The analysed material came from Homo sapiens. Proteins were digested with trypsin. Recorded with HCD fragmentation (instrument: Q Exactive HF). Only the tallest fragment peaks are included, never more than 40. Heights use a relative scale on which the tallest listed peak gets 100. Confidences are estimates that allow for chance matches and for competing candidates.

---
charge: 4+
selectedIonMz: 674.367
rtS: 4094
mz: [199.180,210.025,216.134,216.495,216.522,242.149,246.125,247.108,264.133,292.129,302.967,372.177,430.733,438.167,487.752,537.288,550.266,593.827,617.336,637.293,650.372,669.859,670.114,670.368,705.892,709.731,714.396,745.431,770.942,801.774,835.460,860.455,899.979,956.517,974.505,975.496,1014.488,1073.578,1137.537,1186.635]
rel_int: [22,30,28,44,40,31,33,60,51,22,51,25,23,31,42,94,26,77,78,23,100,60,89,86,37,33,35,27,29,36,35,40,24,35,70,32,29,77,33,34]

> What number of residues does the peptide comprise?
22 amino acid residues.

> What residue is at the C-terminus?
Arginine (R).

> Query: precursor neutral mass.
It is 2693.439 Da, since (m/z − 1.00728) × 4 gives that value.

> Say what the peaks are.
617.34	y(5)
745.43	y(6)
860.46	y(7)
430.73	y(7)++
974.51	y(8)
487.75	y(8)++
1073.58	y(9)
537.29	y(9)++
1186.64	y(10)
593.83	y(10)++
650.37	y(11)++
714.40	y(12)++
770.94	y(13)++
835.46	y(14)++
899.98	y(15)++
956.52	y(16)++
709.73	y(18)+++
801.77	y(20)+++
292.13	b(2)
975.50	b(16)++
705.89	y(12)-NH3++
438.17	b(3)-NH3
550.27	b(4)-H2O
637.29	b(5)-H2O
1137.54	b(9)-NH3
264.13	a(2)
669.86	p-H2O++++
670.11	p-NH3++++
216.13	internal SK
242.15	internal LQ
372.18	internal IEE
670.37	p-NH3++++ iso1

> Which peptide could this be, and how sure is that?
QYYLSKIEELQLIVNDKSQNLR
Confidence in the match: 99%